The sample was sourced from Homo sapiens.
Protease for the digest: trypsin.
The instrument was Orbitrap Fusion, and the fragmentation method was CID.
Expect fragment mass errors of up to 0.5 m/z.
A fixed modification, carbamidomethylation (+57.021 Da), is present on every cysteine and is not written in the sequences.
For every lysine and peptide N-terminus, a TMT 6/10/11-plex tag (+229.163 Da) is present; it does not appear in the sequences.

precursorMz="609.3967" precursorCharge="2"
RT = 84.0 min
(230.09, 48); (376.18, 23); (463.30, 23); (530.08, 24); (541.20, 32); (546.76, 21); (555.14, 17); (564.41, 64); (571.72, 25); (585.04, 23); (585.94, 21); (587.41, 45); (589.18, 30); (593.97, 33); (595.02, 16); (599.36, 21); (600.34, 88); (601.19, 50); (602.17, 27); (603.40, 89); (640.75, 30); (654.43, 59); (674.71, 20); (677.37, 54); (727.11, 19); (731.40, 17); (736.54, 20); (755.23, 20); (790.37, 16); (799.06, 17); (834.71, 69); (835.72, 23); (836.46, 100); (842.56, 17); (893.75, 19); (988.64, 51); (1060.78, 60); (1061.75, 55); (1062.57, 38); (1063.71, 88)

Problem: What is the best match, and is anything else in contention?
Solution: PTLLTSK
Certainty: very strong, 99%
Other possibilities: none in contention

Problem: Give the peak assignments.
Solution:
- 376.18: y1+
- 463.30: y2+
- 541.20: b3+
- 564.41: y3+
- 600.34: prec-H2O++
- 654.43: b4+
- 677.37: y4+
- 790.37: y5+
- 842.56: b6+

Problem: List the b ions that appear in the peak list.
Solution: b3, b4 and b6.

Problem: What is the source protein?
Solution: Cap-specific mRNA (nucleoside-2'-O-)-methyltransferase 1 (CMTR1, Q8N1G2), residues 574 to 580.

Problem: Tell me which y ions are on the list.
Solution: y1, y2, y3, y4 and y5.

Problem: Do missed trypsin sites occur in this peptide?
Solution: It has none.